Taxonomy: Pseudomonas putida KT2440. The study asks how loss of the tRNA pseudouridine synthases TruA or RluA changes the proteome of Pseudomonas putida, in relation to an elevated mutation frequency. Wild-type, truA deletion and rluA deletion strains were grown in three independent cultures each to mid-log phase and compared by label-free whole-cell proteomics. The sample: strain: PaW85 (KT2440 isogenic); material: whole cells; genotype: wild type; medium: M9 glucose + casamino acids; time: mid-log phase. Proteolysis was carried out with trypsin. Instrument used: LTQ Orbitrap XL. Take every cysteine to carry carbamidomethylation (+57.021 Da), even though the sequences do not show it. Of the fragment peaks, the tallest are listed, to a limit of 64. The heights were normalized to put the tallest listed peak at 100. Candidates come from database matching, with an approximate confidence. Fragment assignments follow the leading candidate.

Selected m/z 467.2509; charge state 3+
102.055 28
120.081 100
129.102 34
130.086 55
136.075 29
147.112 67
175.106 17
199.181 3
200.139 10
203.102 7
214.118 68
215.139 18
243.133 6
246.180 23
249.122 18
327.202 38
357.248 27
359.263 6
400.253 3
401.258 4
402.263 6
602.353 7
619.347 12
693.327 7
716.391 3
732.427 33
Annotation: 147.112 y1; 246.180 y2; 359.263 y3; 602.353 y5; 716.391 y6; 214.118 b2; 327.202 b3; 129.102 y1-H2O; 130.086 y1-NH3; 215.139 internal-EL-CO; 243.133 internal-EL; 102.055 E immonium
Rank 1: VNLLDENNELVK, 0.99
Monoisotopic mass: 1398.7355 Da; Error: -3.3 ppm; Bonds covered: 7 of 11; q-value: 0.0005; Source protein: 2,3,4,5-tetrahydropyridine-2,6-dicarboxylate N-succinyltransferase (dapD, Q88MP1); Residues: 290-301; Precursor neutral mass: 1398.731 Da; Residues the ladder does not order: V1-N2, L4-E6, N8-E9